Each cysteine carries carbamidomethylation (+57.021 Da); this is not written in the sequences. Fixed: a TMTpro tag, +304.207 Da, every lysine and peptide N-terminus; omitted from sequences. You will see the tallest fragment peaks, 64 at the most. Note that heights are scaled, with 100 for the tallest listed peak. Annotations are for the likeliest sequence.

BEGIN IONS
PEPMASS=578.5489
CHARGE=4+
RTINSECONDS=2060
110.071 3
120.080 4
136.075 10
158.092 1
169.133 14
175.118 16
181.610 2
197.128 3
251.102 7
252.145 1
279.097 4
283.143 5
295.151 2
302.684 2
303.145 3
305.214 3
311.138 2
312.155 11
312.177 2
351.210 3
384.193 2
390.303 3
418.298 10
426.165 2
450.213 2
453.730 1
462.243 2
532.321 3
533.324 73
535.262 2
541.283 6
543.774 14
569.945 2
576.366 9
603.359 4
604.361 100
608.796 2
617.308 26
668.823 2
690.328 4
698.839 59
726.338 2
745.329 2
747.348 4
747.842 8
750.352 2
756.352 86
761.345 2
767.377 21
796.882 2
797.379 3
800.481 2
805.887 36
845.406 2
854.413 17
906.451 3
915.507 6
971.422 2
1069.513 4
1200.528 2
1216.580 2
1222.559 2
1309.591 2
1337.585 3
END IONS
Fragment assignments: y1 +R = 175.118, y2 +H = 312.177, y4 +TQ = 541.283, y6 +PE = 767.377, y6²⁺ = 384.193, y7²⁺ +R = 462.243, y8²⁺ +Y = 543.774, y9²⁺ +F = 617.308, y10²⁺ +Y = 698.839, y11²⁺ +D = 756.352, y12²⁺ +V = 805.887, y13²⁺ +P = 854.413, y13³⁺ = 569.945, b1 +L = 418.298, b2 +D = 533.324, b3 +A = 604.361, b5 +PV = 800.481, b6 +D = 915.507, y1-NH3 = 158.092, y2-NH3 = 295.151, y6-NH3 = 750.352, y7-NH3 = 906.451, y7-NH3²⁺ = 453.730, y8-NH3 = 1069.513, y8-NH3²⁺ = 535.262, y9-NH3 = 1216.580, y9-NH3²⁺ = 608.796, y10-NH3²⁺ = 690.328, y11-H2O²⁺ = 747.348, y11-NH3²⁺ = 747.842, y12-H2O²⁺ = 796.882, y12-NH3²⁺ = 797.379, y13-H2O²⁺ = 845.406, a1 = 390.303, a3 = 576.366, int. PV-CO = 169.133, int. PV = 197.128, int. DY-CO = 251.102, int. DY = 279.097, int. YF-CO = 283.143, int. YF = 311.138, int. PVD = 312.155, int. DYF = 426.165, H immonium = 110.071, F immonium = 120.080, Y immonium = 136.075, cleaved tag = 305.214
Assignment: LDAPVDYFYRPETQHR
Est. probability: 99%
Alternative assignments: none in contention
Chemical formula: C99[13C]7H156N26[15N]2O30 | Calculated mass: 2310.1718 Da | Explained intensity: 94% | Taxon: Homo sapiens | Residues whose order the peaks leave open: P11-E12, T13-Q14

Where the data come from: Origin (species): Homo sapiens. Experimental condition: material: Merkel cell carcinoma cells. Proteolysis was carried out with trypsin. MS instrument: Orbitrap Eclipse | fragmentation: HCD.